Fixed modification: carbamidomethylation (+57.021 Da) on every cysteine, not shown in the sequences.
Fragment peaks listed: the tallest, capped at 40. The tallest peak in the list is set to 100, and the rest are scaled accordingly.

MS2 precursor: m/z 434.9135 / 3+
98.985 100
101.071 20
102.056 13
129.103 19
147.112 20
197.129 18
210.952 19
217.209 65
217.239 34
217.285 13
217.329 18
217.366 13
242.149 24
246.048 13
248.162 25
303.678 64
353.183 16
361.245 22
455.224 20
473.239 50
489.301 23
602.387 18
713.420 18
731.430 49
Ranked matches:
1. DKQTVEIQLTK (0.99)
Modified residues: none; Calculated mass: 1301.7191 Da; Matched intensity: 43%; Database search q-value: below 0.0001; Species: Streptococcus mutans
Explained peaks: {"y1": 147.112, "y2": 248.162, "y3": 361.245, "y4": 489.301, "y5": 602.387, "y6": 731.430, "b4": 473.239, "y1-H2O": 129.103, "y6-H2O": 713.420, "b4-H2O": 455.224, "imm. Q": 101.071, "imm. E": 102.056}

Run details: The analysed material came from Streptococcus mutans serotype C. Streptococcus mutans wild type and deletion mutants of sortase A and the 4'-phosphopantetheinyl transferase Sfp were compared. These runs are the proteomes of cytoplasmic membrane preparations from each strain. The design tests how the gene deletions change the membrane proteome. Recorded for this sample: material: cytoplasmic membrane; medium: Terleckyj defined medium; genotype: wild type. Digestion was done with trypsin. The peptides were measured on Q Exactive HF.